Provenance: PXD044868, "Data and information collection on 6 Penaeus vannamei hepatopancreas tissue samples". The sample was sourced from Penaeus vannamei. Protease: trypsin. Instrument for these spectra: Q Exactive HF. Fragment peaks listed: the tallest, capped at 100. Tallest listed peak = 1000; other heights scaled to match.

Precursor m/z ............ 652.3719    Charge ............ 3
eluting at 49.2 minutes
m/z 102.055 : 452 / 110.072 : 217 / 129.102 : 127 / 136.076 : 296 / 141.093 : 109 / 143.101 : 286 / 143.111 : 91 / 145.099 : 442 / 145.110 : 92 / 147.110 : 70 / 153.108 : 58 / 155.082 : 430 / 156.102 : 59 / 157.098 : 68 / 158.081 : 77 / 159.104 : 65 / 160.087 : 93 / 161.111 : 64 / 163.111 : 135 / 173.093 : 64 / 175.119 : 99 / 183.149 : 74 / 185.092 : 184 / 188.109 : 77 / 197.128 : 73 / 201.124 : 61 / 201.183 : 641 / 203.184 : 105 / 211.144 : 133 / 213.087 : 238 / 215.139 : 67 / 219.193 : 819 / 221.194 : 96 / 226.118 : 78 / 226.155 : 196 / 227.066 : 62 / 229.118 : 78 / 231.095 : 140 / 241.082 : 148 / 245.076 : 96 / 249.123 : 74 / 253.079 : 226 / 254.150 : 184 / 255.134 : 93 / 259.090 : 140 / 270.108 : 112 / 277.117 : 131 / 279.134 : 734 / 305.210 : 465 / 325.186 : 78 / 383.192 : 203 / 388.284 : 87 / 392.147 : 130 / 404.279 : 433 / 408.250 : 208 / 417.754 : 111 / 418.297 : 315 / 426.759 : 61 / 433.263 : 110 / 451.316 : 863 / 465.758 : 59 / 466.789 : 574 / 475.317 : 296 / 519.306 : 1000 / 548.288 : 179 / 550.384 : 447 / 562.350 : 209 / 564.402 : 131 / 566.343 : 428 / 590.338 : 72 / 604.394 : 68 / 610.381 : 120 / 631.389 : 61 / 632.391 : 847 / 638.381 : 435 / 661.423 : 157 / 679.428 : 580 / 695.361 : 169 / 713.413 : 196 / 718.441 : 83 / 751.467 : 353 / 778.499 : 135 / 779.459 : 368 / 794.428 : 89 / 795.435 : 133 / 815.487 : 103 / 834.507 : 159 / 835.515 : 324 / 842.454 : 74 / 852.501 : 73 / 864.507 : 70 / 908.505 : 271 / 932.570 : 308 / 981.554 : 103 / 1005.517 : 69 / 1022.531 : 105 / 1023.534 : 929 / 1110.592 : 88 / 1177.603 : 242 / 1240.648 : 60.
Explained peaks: 519.306 [b2]; 1023.534 [b6]; 632.391 [b3]; 679.428 [y3]; 466.789 [y6^2+]; 305.210 [cleaved tag]; 102.055 [imm E]; 550.384 [y2]; 404.279 [b1]; 779.459 [b4]; 751.467 [a4]; 835.515 [y5]; 932.570 [y6]; 908.505 [b5]; 1177.603 [b8]; 383.192 [int PGVE]; 254.150 [int PGV]; 661.423 [y3-H2O]; 778.499 [y4]; 392.147 [int FED]; 270.108 [int DPG]; 815.487 [int PGVEK[+304.2054]]; 718.441 [int GVEK[+304.2054]]; 1005.517 [b6-H2O]; 604.394 [a3]
Possible identities:
- [+304.2054]-VDLFEDPGVEK[+304.2054]V - 0.99
Mods: an iTRAQ 8-plex tag on the N-terminus and an iTRAQ 8-plex tag on K11
Molecular formula: C75[13C]14H143N19[15N]2O27
Error: +3.4 ppm
Bond coverage: 10 of 11
From protein: N-acetyltransferase domain-containing protein (C7M84_017914, A0A3R7M0R4)
Species: Penaeus vannamei
Neutral mass: 1954.094 Da